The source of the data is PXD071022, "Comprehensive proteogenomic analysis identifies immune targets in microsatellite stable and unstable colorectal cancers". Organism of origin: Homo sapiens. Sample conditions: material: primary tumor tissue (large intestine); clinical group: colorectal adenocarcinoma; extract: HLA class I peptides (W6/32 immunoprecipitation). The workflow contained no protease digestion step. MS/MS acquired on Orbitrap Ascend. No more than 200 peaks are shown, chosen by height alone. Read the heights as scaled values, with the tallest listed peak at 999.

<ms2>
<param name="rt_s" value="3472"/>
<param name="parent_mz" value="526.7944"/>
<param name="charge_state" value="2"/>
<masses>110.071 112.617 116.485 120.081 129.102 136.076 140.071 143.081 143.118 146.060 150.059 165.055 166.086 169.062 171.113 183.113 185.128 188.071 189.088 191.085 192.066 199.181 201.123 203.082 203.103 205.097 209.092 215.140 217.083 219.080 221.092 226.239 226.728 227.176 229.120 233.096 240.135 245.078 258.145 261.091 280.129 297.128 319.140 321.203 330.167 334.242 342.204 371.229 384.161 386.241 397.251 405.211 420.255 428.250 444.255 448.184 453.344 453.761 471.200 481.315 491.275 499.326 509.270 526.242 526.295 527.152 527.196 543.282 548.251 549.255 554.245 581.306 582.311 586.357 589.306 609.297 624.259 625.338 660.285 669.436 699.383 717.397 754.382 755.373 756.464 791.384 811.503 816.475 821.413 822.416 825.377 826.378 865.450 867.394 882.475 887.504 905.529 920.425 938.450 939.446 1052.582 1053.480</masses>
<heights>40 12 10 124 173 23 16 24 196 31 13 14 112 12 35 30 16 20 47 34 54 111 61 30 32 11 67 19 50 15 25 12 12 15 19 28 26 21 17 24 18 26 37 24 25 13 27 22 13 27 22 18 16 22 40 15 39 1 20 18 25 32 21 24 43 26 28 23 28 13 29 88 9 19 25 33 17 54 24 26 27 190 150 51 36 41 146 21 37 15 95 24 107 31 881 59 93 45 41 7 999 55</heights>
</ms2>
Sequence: AVKEKISMF
Conf.: 99%
Theoretical neutral mass: 1051.5736 Da; Error: +0.6 ppm; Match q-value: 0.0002; Source protein: CTP synthase 2 (CTPS2, Q9NRF8); Organism: Homo sapiens
Peaks accounted for:
mz,ion
1052.582,parent
882.475,y7
143.118,a2
754.382,y6
120.081,immonium F
166.086,y1
865.450,y7-NH3
887.504,b8
625.338,y5
444.255,b8^2
756.464,b7
171.113,b2
499.326,internal KEKI
386.241,internal KEK
669.436,b6
297.128,y2
491.275,y8^2
428.250,b4
371.229,internal EKI
384.161,y3